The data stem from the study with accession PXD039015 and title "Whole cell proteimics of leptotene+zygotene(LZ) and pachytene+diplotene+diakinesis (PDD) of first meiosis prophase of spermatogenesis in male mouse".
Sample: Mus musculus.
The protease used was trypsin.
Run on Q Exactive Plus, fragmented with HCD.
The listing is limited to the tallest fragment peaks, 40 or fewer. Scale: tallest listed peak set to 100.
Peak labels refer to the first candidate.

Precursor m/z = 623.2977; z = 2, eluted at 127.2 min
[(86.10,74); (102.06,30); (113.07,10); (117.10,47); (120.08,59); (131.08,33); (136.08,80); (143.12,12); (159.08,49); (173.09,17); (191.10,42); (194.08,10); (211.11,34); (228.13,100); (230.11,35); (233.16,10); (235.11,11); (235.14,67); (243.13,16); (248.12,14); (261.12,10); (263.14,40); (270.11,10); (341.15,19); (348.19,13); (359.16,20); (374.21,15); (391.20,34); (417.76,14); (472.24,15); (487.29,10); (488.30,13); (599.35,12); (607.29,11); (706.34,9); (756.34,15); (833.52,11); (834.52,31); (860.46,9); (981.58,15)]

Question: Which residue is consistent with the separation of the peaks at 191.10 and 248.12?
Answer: That is a gap of 57.02, so it matches glycine (G) (residue mass 57.02).

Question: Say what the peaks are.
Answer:
b2	228.13
Y immonium	136.08
L/I immonium	86.10
F immonium	120.08
int. GT	159.08
y2	191.10
y3-H2O	230.11
b2-NH3	211.11
b3	391.20
int. GT-CO	131.08
E immonium	102.06
y4-H2O	359.16
y2-H2O	173.09
int. LE	243.13
y5-H2O	472.24
b6	756.34
y3	248.12
int. SFL	348.19
int. SF	235.11
y7-H2O	706.34

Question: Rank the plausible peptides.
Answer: VQYMSFLEGTA
Estimated probability: 99%
Not ruled out: none

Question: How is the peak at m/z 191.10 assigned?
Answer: The signal at m/z 191.10 corresponds to y2, namely the last 2 residues (TA), charge 1+.